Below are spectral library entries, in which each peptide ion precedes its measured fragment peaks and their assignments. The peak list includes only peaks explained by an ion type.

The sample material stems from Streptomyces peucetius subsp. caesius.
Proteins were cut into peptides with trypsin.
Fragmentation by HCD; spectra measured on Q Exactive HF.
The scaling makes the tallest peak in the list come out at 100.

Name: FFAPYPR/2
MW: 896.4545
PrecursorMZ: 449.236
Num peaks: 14
70.066 15 imm(P)
120.081 100 imm(F)
136.076 11 imm(Y)
158.093 3 y1-NH3
175.120 9 y1
233.129 3 internal PY-CO
255.146 8 y2-NH3
261.124 3 internal PY
266.649 8 y4^2
267.150 37 a2
272.173 7 y2
295.145 13 b2
532.288 24 y4
603.325 19 y5
Posterior probability: 95%

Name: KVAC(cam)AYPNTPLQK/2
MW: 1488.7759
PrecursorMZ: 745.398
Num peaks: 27
129.103 100 y1-H2O
130.087 9 y1-NH3
147.113 13 y1
210.160 8 b2-H2O
211.144 10 b2-NH3
212.104 10 internal PN
228.171 12 b2
232.076 14 internal AC(cam)
257.161 18 y2-H2O
258.144 20 y2-NH3
275.172 13 y2
299.208 9 b3
303.113 18 internal AC(cam)A
313.150 11 internal PNT
339.203 16 internal PLQ
395.139 7 internal C(cam)AY
466.173 8 internal AC(cam)AY
485.312 47 y4
586.356 8 y5
665.343 9 a6
693.340 22 b6
797.453 49 y7
960.518 15 y8
1005.490 10 b9
1031.550 10 y9
1191.594 10 y10
1262.625 21 y11
Posterior probability: 99%

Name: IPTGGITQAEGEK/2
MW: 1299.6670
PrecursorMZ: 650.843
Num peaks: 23
129.103 40 y1-H2O
130.086 14 y1-NH3
147.113 28 y1
171.113 53 internal GI
181.097 11 internal PT-H2O
183.149 30 a2
199.108 46 internal PT
211.145 20 b2
313.152 23 internal PTGG
333.177 28 y3
398.239 18 a5
426.236 15 b5
462.219 17 y4
533.256 21 y5
594.299 100 y12^2
661.316 18 y6
762.365 61 y7
875.447 13 y8
932.468 19 y9
989.491 97 y10
1072.533 11 y11-H2O
1090.535 88 y11
1187.589 13 y12
Posterior probability: 99%